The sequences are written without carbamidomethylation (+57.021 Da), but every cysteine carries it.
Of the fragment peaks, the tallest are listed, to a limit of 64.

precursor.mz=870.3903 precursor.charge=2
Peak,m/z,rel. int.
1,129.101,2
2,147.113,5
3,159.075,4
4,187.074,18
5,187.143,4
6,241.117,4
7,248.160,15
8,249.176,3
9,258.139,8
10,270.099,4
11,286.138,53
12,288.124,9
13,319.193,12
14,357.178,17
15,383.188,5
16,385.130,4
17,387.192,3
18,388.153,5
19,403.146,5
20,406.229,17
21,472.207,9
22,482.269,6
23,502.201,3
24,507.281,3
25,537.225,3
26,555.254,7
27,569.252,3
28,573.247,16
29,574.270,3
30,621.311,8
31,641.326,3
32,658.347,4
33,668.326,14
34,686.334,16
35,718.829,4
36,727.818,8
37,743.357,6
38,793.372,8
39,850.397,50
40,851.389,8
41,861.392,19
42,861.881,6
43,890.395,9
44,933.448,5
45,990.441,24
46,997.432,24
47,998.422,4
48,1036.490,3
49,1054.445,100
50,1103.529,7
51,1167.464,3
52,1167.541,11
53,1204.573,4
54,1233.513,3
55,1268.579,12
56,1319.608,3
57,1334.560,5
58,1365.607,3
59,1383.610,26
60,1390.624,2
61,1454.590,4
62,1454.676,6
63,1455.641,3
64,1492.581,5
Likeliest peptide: DAVAN[+0.9840]TLGM[+15.9949]GGDNTSATK
Chance of being right: 0.99
Mods: deamidation on N5 and oxidation on M9 | Monoisotopic mass: 1738.7680 Da | Matched intensity: 77% | Bond coverage: 15 of 17 | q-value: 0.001 | Neutral mass: 1738.766 Da | Order not shown by the fragments: D1-A2, G11-D12
Peak assignments: 147.113 (y1); 248.160 (y2); 319.193 (y3); 406.229 (y4); 507.281 (y5); 621.311 (y6); 793.372 (y8); 850.397 (y9); 997.432 (y10); 1054.445 (y11); 1167.541 (y12); 1268.579 (y13); 1383.610 (y14); 727.818 (y15++); 187.074 (b2); 286.138 (b3); 357.178 (b4); 472.207 (b5); 573.247 (b6); 686.334 (b7); 743.357 (b8); 890.395 (b9); 1233.513 (b13); 1334.560 (b14); 1103.529 (y12-CH4SO); 1319.608 (y14-CH4SO); 1365.607 (y14-H2O); 718.829 (y15-H2O++); 668.326 (b7-H2O); 159.075 (a2); 658.347 (a7); 861.392 (parent-H2O++); 861.881 (parent-NH3++)

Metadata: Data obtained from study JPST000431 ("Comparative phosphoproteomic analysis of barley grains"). Sample conditions: organism: Hordeum vulgare; material: seed embryo; extract: phosphopeptide enrichment (HAMMOC). Digestion: trypsin. MS instrument: TripleTOF 5600.